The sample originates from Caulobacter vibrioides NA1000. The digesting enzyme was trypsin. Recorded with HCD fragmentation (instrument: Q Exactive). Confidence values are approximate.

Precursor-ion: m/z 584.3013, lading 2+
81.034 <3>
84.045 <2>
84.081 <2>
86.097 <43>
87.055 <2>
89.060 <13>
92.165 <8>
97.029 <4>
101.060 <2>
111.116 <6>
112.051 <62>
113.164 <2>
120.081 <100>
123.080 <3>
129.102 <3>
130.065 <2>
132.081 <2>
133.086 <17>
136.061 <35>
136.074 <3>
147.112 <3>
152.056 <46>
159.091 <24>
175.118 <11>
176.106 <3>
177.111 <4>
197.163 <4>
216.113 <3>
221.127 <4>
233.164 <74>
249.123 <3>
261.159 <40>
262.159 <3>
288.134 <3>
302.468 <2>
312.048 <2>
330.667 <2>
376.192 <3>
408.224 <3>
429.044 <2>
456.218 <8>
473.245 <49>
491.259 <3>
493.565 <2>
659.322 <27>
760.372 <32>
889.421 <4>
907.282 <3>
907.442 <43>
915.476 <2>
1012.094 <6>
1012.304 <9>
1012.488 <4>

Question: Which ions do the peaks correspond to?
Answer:
imm F 120.081
a2 233.164
y4 473.245
imm L/I 86.097
y7 907.442
b2 261.159
y6 760.372
y5 659.322
imm W 159.091
y1 175.118
y4-NH3 456.218
b7-NH3 889.421
int(FT-CO) 221.127
int(FT) 249.123
y3 376.192
int(TW) 288.134
b4-H2O 491.259
b3 408.224
imm N 87.055

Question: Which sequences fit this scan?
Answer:
- FLFTWPNSR	very high

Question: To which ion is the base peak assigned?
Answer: Ion: imm F. m/z: 120.081. Corresponds to the immonium ion of phenylalanine.

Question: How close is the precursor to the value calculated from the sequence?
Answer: The m/z should be 584.3009 in theory, so the error is +0.7 ppm.

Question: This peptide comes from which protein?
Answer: Methylcrotonyl-CoA carboxylase carboxyl transferase subunit (CCNA_02252, A0A0H3CBL1), residues 433 to 441.